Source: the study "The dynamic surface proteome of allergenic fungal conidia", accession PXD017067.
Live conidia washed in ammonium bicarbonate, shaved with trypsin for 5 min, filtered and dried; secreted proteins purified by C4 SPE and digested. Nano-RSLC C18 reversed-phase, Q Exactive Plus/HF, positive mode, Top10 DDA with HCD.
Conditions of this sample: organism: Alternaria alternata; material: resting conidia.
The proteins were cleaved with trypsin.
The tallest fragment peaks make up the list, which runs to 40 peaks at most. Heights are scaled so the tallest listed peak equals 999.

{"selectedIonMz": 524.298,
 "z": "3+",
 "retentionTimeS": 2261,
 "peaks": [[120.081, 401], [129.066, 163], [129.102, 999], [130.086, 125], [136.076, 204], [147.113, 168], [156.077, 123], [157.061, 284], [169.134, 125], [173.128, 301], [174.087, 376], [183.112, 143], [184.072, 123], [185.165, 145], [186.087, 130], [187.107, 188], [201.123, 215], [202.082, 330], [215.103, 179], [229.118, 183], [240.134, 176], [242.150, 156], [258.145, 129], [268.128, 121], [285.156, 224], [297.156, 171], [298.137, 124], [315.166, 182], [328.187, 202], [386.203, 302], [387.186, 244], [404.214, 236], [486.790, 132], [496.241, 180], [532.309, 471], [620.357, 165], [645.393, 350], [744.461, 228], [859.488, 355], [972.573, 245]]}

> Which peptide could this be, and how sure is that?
{"NSLQGVLDVIKQEK": "99%"}

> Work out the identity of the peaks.
y1 +K	147.11
y3 +QE	404.21
y4 +K	532.31
y5 +I	645.39
y6 +V	744.46
y7 +D	859.49
y8 +L	972.57
y8 2+	486.79
b2 +NS	202.08
b3 +L	315.17
y1-H2O	129.10
y1-NH3	130.09
y2-H2O	258.15
y3-H2O	386.20
y3-NH3	387.19
y11-NH3 2+	620.36
b2-H2O	184.07
b3-H2O	297.16
b3-NH3	298.14
a2	174.09
int. SL-CO	173.13
int. SL-H2O	183.11
int. QG	186.09
int. DV-CO	187.11
int. SL	201.12
int. DV	215.10
int. LD	229.12
int. LQ	242.15
int. QGV	285.16
int. VLD	328.19

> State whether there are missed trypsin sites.
Missed cleavage count: 1; located after K11.

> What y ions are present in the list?
y1, y3, y4, y5, y6, y7 and y8.

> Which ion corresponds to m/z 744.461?
What appears at m/z 744.461 is y6, namely the last 6 residues (VIKQEK), charge 1+.